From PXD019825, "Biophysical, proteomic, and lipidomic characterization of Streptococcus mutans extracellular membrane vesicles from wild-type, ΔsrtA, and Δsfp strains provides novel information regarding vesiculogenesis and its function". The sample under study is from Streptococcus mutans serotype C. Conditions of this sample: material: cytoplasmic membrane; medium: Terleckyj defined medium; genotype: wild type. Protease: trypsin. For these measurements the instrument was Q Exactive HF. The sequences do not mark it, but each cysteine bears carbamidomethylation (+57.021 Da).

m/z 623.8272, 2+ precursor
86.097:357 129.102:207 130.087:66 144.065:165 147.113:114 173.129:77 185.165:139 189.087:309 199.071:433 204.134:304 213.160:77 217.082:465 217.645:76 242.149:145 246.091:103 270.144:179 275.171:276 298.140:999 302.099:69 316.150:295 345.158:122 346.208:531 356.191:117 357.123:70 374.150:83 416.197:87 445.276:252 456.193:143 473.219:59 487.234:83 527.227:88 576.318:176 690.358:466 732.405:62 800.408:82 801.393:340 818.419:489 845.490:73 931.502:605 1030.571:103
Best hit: DTVLQNMVAAGK [99%]
Calculated monoisotopic mass: 1245.6387 Da
Explained intensity: 88%
Bonds covered: 10 of 11
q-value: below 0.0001
Organism: Streptococcus mutans
What each peak is:
86.097: imm. L/I
129.102: y1-H2O+
130.087: y1-NH3+
147.113: y1+
185.165: internal VL-CO
189.087: a2+
199.071: b2-H2O+
204.134: y2+
213.160: internal VL
217.082: b2+
242.149: internal LQ
246.091: internal NM
275.171: y3+
298.140: b3-H2O+
316.150: b3+
345.158: internal NMV
346.208: y4+
356.191: internal LQN
374.150: internal QNM
416.197: internal NMVA
445.276: y5+
473.219: internal QNMV
487.234: internal LQNM
576.318: y6+
690.358: y7+
801.393: y8-NH3+
818.419: y8+
931.502: y9+
1030.571: y10+